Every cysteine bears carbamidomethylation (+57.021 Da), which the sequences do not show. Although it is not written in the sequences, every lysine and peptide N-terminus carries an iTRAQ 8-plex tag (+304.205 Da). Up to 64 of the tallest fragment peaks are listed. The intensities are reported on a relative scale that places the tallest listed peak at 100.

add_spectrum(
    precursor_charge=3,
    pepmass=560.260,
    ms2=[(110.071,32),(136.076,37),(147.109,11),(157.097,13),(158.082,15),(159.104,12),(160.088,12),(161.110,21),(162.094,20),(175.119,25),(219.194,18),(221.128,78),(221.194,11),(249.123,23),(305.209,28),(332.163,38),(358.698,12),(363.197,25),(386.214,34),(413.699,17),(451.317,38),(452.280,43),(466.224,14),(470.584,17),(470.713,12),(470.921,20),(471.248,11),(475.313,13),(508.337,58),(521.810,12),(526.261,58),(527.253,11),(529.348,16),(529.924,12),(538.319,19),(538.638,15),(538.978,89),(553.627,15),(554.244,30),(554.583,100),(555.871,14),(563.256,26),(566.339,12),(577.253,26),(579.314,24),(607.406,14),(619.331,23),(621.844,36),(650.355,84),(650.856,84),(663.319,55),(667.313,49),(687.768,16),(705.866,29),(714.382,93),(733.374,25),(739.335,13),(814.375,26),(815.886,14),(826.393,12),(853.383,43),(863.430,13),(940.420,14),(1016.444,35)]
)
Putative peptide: no reliable match

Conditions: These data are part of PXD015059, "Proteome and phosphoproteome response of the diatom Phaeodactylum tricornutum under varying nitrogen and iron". The specimen is from Phaeodactylum tricornutum. Experimental condition: material: cells. Enzymatic digestion was performed using trypsin. Recorded on LTQ Orbitrap Velos.